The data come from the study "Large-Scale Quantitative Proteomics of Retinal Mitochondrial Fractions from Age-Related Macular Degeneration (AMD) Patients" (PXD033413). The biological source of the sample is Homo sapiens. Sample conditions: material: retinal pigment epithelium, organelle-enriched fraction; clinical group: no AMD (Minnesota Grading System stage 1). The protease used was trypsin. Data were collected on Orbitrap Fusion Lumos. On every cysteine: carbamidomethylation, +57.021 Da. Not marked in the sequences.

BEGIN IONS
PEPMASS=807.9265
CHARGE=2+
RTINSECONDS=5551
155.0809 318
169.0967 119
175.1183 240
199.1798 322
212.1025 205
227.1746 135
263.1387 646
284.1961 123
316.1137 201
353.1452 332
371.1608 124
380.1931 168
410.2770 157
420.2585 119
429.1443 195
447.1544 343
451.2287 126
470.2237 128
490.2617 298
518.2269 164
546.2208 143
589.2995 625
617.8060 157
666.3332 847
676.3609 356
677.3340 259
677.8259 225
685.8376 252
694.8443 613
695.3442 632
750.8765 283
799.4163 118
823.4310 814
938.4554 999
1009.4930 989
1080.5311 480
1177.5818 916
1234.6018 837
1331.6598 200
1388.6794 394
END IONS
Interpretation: LLGPGPAADFSVSVER
Probability: 99%
Modifications: none
Error: -1.8 ppm
Matched intensity: 76%
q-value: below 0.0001
Protein's organism: Homo sapiens
Peak labels:
mz,ion
938.4554,y8
1009.4930,y9
1177.5818,y11
666.3332,y13 2+
1234.6018,y12
823.4310,y7
695.3442,y14 2+ iso1
589.2995,y11 2+
694.8443,y14 2+
1080.5311,y10
1388.6794,y14
676.3609,y6
199.1798,a2
155.0809,int(GP)
490.2617,y4
685.8376,y14-H2O 2+
175.1183,y1
212.1025,int(GPG)
1331.6598,y13
617.8060,y12 2+
227.1746,b2
284.1961,b3
420.2585,b5-H2O
169.0967,int(PA)
799.4163,parent-NH3 2+